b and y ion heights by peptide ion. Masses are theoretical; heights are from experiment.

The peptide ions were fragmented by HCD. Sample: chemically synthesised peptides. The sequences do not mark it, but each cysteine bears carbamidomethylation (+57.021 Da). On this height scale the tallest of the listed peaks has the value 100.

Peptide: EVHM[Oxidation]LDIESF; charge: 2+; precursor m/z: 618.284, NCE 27
166.0863|71% (y1)
229.1183|2% (b2)
253.1183|100% (y2)
366.1772|7% (b3)
371.1654|4% (b6^2)
382.1609|5% (y3)
427.7075|4% (b7^2)
492.2288|6% (b8^2)
513.2126|14% (b4)
535.7448|6% (b9^2)
626.2966|16% (b5)
741.3236|43% (b6)
854.4077|47% (b7)
983.4503|68% (b8)
1070.4823|16% (b9)

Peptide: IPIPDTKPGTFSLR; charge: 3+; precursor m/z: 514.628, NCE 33
175.1190|3% (y1)
211.1441|33% (b2)
324.2282|3% (b3)
375.2350|2% (y3)
389.2163|7% (y7^2)
453.2638|3% (y8^2)
503.7876|14% (y9^2)
522.3035|2% (y4)
561.3011|6% (y10^2)
609.8275|100% (y11^2)
623.3511|2% (y5)
666.3695|9% (y12^2)
680.3726|5% (y6)
714.8959|4% (y13^2)
777.4254|63% (y7)
905.5203|3% (y8)
1006.5680|3% (y9)
1121.5950|2% (y10)
1218.6477|4% (y11)

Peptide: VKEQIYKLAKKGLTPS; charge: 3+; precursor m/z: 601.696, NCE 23
203.1026|8% (y2)
228.1707|2% (b2)
602.3508|100% (y6)
723.9376|1% (y13^2)
788.4589|7% (y14^2)
800.9929|6% (b14^2)
801.4828|5% (y8)

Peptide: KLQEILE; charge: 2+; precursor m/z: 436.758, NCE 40
148.0604|100% (y1)
242.1863|11% (b2)
261.1445|23% (y2)
370.2449|16% (b3)
499.2875|28% (b4)
612.3715|19% (b5)
725.4556|1% (b6)

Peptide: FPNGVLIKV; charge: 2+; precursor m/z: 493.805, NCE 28
118.0863|9% (y1)
245.1284|12% (b2)
246.1812|40% (y2)
359.1714|3% (b3)
359.2653|6% (y3)
416.1928|3% (b4)
420.2711|100% (y8^2)
472.3493|9% (y4)
515.2612|9% (b5)
571.4178|5% (y5)
628.3453|20% (b6)
628.4392|9% (y6)
741.4294|22% (b7)
742.4822|34% (y7)
839.5349|22% (y8)
869.5244|3% (b8)

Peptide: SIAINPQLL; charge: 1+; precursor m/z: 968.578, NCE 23
272.1605|6% (b3)
470.2973|100% (y4)
499.2875|13% (b5)
584.3402|35% (y5)
697.4243|5% (y6)
724.3988|17% (b7)
768.4614|9% (y7)
837.4828|45% (b8)

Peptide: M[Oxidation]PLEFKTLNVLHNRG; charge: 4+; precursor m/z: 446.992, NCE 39
232.1404|5% (y2)
242.1248|20% (y4^2)
245.0954|5% (b2)
298.6668|10% (y5^2)
346.1833|35% (y3)
348.2010|7% (y6^2)
358.1795|6% (b3)
405.2225|12% (y7^2)
461.7645|8% (y8^2)
483.2422|100% (y4)
512.2883|10% (y9^2)
576.3358|5% (y10^2)
596.3263|54% (y5)
649.8701|3% (y11^2)
695.3947|15% (y6)
714.3913|2% (y12^2)
809.4377|27% (y7)
922.5217|8% (y8)
1023.5694|8% (y9)

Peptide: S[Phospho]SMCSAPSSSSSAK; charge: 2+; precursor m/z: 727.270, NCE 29
147.1128|2% (y1)
218.1499|1% (y2)
255.0377|3% (b2)
305.1819|2% (y3)
375.6851|2% (y8^2)
386.0782|12% (b3)
392.2140|3% (y4)
479.2460|3% (y5)
534.7349|14% (y11^2)
546.1088|2% (b4)
566.2780|4% (y6)
600.2552|6% (y12^2)
653.3101|5% (y7)
750.3629|100% (y8)
821.4000|27% (y9)
908.4319|43% (y10)
1068.4626|66% (y11)
1199.5031|2% (y12)

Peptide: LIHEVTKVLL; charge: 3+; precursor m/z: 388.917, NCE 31
132.1019|97% (y1)
182.6208|11% (b3^2)
227.1754|12% (b2)
245.1860|59% (y2)
247.1421|12% (b4^2)
364.2343|82% (b3)
460.7818|27% (b8^2)
469.7871|100% (y8^2)
472.3493|27% (y4)
493.2769|66% (b4)
526.3292|26% (y9^2)
573.3970|24% (y5)
592.3453|34% (b5)
693.3930|27% (b6)
801.5081|22% (y7)
821.4880|21% (b7)

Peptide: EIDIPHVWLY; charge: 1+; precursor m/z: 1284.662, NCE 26
358.1609|2% (b3)
471.2449|2% (b4)
568.2977|2% (b5)
580.3130|2% (y4)
705.3566|32% (b6)
717.3719|4% (y5)
804.4250|97% (b7)
814.4246|100% (y6)
927.5087|21% (y7)
990.5043|48% (b8)
1042.5356|6% (y8)
1103.5884|65% (b9)
1155.6198|1% (y9)

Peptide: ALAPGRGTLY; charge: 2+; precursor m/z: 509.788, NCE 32
182.0812|21% (y1)
185.1284|61% (b2)
256.1656|8% (b3)
295.1652|3% (y2)
382.2085|61% (y7^2)
417.7271|8% (y8^2)
609.3355|2% (y5)
666.3569|12% (y6)
724.4100|3% (b8)
763.4097|100% (y7)
834.4468|47% (y8)
837.4941|4% (b9)

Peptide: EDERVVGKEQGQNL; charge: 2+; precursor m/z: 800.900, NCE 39
132.1019|11% (y1)
245.0768|16% (b2)
246.1448|38% (y2)
374.1194|4% (b3)
374.2034|4% (y3)
457.2405|3% (b8^2)
521.7618|23% (b9^2)
530.2205|85% (b4)
585.7911|13% (b10^2)
614.3018|20% (b11^2)
629.2889|52% (b5)
678.3311|8% (b12^2)
678.8651|11% (y12^2)
728.3574|100% (b6)
735.3526|10% (b13^2)
785.3788|73% (b7)
873.4424|9% (y8)
913.4738|63% (b8)
1042.5164|38% (b9)
1170.5750|18% (b10)
1227.5964|17% (b11)
1355.6550|8% (b12)

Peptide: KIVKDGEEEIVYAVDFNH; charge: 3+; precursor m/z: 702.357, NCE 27
156.0768|27% (y1)
242.1863|6% (b2)
270.1197|21% (y2)
341.2547|27% (b3)
385.7240|1% (b7^2)
417.1881|19% (y3)
433.1956|14% (y7^2)
450.2453|4% (b8^2)
469.3497|4% (b4)
482.7298|5% (y8^2)
514.7666|54% (b9^2)
532.2150|37% (y4)
571.3086|65% (b10^2)
584.3766|3% (b5)
620.8428|37% (b11^2)
631.2834|55% (y5)
641.3981|1% (b6)
702.3206|100% (y6)
737.8930|8% (b13^2)
770.4407|4% (b7)
865.3839|85% (y7)
899.4833|5% (b8)
932.4416|3% (y16^2)
964.4523|27% (y8)
988.9836|2% (y17^2)
1028.5259|24% (b9)
1077.5364|3% (y9)
1141.6100|18% (b10)
1240.6783|10% (b11)

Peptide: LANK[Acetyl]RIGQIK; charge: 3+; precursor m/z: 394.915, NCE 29
147.1128|14% (y1)
185.1284|5% (b2)
260.1969|6% (y2)
299.1714|1% (b3)
442.7874|5% (y7^2)
445.2769|4% (y4)
462.2747|1% (b8^2)
499.8089|43% (y8^2)
535.3275|100% (y9^2)
558.3610|3% (y5)
625.3780|3% (b5)
714.4621|2% (y6)
884.5676|2% (y7)
923.5421|7% (b8)